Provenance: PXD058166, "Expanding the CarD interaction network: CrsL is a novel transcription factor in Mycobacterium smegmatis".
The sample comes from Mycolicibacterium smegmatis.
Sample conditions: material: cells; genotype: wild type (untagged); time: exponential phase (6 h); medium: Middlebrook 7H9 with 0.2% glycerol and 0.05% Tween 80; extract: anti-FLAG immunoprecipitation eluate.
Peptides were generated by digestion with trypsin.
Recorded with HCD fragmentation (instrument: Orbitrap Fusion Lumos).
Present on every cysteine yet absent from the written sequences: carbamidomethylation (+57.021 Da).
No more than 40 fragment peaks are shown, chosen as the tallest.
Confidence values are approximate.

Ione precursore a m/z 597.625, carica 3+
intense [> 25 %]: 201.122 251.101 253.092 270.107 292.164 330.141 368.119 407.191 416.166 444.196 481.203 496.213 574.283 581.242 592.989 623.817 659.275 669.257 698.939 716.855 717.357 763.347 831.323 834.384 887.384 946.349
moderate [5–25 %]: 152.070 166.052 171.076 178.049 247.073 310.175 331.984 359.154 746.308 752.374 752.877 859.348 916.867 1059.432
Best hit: GTEAWVGAGKAANGMASGR (prob. 90%)
Calculated monoisotopic mass: 1789.8530 Da
Bond coverage: 6 of 18
Protein: Fatty acid synthase (MSMEI_4637, I7GCU8)
Location: 670-688
Species: Mycolicibacterium smegmatis
Observed mass: 1789.853 Da
Order not shown by the fragments: G1-E3, G7-K10, A12-R19
Ions assigned: 763.35 = y8; 834.38 = y9; 574.28 = y13 2+; 623.82 = y14 2+; 716.86 = y15 2+; 752.37 = y16 2+; 359.15 = b4; 270.11 = b3-H2O; 717.36 = y15 2+ iso1; 752.88 = y16 2+ iso1